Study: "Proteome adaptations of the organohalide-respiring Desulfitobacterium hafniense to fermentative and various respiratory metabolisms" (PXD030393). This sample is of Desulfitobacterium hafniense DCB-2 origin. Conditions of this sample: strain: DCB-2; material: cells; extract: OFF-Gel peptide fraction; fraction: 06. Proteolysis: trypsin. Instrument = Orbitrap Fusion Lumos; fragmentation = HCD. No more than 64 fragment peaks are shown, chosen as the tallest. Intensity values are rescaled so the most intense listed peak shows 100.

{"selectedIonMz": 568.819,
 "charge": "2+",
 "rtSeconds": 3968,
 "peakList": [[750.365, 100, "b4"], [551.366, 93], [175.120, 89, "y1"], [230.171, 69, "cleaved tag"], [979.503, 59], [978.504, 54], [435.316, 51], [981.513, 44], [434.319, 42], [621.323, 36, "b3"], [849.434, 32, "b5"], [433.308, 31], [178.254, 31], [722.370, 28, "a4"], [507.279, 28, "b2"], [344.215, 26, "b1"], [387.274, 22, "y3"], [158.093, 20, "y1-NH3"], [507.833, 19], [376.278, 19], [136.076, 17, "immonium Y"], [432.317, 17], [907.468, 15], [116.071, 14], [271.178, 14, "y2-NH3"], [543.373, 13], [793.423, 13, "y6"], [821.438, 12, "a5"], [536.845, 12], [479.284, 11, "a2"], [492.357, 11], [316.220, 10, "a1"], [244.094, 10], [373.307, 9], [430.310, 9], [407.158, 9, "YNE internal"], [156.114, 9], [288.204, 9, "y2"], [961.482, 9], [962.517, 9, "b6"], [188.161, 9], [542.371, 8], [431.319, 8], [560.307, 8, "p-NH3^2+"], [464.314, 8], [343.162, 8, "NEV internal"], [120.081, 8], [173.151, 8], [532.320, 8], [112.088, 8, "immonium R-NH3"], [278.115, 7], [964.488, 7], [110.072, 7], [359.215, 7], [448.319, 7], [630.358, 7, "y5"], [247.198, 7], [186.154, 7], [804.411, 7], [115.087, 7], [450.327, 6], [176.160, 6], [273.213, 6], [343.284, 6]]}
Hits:
* (tmt)-NYNEVLR (99%)
Mods: a TMT 6/10/11-plex tag on the N-terminus | Chemical formula: C47[13C]4H82N13[15N]O15 | Intensity explained: 45% | Bond coverage: 6 of 6 | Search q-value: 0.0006 | Protein: Antitoxin (Dhaf_3301, B8G2G9) | Residues whose order the peaks leave open: none